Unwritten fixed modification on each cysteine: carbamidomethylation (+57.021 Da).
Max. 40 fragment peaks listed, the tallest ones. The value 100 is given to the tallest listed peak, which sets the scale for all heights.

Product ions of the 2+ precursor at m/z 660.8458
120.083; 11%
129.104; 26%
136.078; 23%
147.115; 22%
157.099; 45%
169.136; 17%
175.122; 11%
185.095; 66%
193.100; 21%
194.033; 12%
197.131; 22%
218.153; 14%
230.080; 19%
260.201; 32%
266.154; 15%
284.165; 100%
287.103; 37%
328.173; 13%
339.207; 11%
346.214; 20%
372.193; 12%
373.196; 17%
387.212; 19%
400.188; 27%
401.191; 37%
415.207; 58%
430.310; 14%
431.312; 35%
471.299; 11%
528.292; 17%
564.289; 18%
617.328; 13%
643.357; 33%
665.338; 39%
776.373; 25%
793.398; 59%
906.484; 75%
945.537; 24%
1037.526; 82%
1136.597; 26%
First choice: SPVMIQTSMGAAK, firm
Molecular formula: C55H97N15O18S2 | Precursor error: +14.6 ppm | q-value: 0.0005 | Measured neutral mass: 1319.677 Da
Peaks accounted for:
y1-H2O 129.10
y1 147.12
a2 157.10
int. PV-CO 169.14
b2 185.10
int. PV 197.13
y2 218.15
b3-H2O 266.15
b3 284.17
int. PVM 328.17
y4 346.21
int. MIQ 373.20
a4 387.21
b4 415.21
b5 528.29
y6 564.29
y12^2 617.33
y7 665.34
y8-NH3 776.37
y8 793.40
y9 906.48
y10 1037.53
y11 1136.60

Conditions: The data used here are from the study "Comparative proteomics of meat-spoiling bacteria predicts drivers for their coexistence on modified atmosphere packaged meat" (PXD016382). Experimental condition: material: bacterial cells; medium: meat simulation medium; time: exponential growth phase. Proteolysis: trypsin. For these measurements the instrument was Q Exactive HF-X and fragmentation was done by HCD.